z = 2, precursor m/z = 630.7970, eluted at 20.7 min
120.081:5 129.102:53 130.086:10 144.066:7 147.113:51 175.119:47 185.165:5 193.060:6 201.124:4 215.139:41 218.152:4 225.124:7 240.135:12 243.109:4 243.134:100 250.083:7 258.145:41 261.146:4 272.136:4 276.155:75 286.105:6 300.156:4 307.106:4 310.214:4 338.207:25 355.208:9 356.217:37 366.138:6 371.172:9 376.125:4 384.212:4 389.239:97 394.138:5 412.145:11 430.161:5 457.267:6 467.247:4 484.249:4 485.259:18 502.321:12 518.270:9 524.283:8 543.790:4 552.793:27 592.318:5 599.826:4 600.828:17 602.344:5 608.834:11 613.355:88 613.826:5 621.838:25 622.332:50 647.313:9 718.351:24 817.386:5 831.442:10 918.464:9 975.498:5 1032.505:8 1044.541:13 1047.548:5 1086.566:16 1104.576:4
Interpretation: [+42.0106]-EGGGSLAEYHAK
Reliability: 75%
Assignments:
120.081 5 n/a
129.102 53 y1-H2O+
130.086 10 y1-NH3+
144.066 7 a1+
147.113 51 y1+
175.119 47 n/a
185.165 5 n/a
193.060 6 n/a
201.124 4 y2-NH3+
215.139 41 n/a
218.152 4 y2+
225.124 7 n/a
240.135 12 n/a
243.109 4 n/a
243.134 100 n/a
250.083 7 n/a
258.145 41 n/a
261.146 4 n/a
272.136 4 n/a
276.155 75 n/a
286.105 6 b3+
300.156 4 n/a
307.106 4 n/a
310.214 4 n/a
338.207 25 n/a
355.208 9 y3+
356.217 37 n/a
366.138 6 n/a
371.172 9 n/a
376.125 4 n/a
384.212 4 n/a
389.239 97 n/a
394.138 5 n/a
412.145 11 b5-H2O+
430.161 5 b5+
457.267 6 n/a
467.247 4 n/a
484.249 4 n/a
485.259 18 n/a
502.321 12 n/a
518.270 9 y4+
524.283 8 n/a
543.790 4 n/a
552.793 27 n/a
592.318 5 n/a
599.826 4 n/a
600.828 17 n/a
602.344 5 n/a
608.834 11 n/a
613.355 88 n/a
613.826 5 n/a
621.838 25 n/a
622.332 50 n/a
647.313 9 y5+
718.351 24 y6+
817.386 5 n/a
831.442 10 y7+
918.464 9 y8+
975.498 5 y9+
1032.505 8 y10+
1044.541 13 n/a
1047.548 5 n/a
1086.566 16 n/a
1104.576 4 n/a

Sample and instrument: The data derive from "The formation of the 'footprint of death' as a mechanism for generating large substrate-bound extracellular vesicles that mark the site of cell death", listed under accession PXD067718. organism=Homo sapiens. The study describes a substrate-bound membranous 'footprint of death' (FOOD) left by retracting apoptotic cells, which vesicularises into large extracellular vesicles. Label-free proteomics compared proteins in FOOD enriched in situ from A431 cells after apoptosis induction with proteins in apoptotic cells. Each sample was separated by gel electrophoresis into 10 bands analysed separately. Sample conditions: strain: A431; treatment: BH3-mimetic cocktail (ABT-737 plus S63845); dose: 2.5 µM ABT-737, 0.5 µM S63845. Digestion protease: trypsin. The peptide ions were fragmented by HCD; the mass spectrometer was Orbitrap Eclipse.